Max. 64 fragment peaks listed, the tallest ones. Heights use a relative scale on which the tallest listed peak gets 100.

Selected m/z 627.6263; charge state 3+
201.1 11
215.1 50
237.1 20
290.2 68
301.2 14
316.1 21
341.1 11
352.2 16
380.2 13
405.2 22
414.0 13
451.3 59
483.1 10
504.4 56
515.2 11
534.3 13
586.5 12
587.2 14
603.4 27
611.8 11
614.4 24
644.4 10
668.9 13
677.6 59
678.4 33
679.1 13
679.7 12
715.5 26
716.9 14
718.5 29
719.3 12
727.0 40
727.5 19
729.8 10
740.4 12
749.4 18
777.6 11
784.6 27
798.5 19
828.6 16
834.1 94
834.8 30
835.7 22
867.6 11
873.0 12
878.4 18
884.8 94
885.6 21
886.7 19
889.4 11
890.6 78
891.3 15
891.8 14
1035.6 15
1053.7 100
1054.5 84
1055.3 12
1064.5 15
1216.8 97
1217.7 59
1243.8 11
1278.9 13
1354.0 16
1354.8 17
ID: LTVDVHYYGDDVVDDR
Confidence in the match: almost certain
Modifications: none
Chemical formula: C82H121N21O30
Monoisotopic mass: 1879.8588 Da
Share of listed intensity explained: 57%
Backbone bonds with an ion: 13 of 15
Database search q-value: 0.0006
Precursor neutral mass: 1879.857 Da
Peptide ends: one end was not made by the enzyme
Stretches of unproven order: G9-D10, D15-R16
Peak identities:
b(2) 215.1
y(2) 290.2
y(3) 405.2
y(4) 504.4
y(5) 603.4
y(11)^2 677.6
y(6) 718.5
y(12)^2 727.0
y(13)^2 784.6
b(7) 828.6
y(14)^2 834.1
y(15)^2 884.8
y(8) 890.6
y(9) 1053.7
y(9)+i 1054.5
y(10) 1216.8
y(10)+i 1217.7
b(11) 1278.9

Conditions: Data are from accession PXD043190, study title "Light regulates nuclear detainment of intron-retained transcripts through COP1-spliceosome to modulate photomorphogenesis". The analysed material came from Arabidopsis thaliana. The sample: genotype: DCS4 overexpression (Flag tag); treatment: immunoprecipitation bait DCS4 (Flag tag). The proteins had been digested by trypsin. Fragmentation by HCD; spectra measured on Orbitrap Fusion. Expect fragment mass errors of up to 0.5 m/z.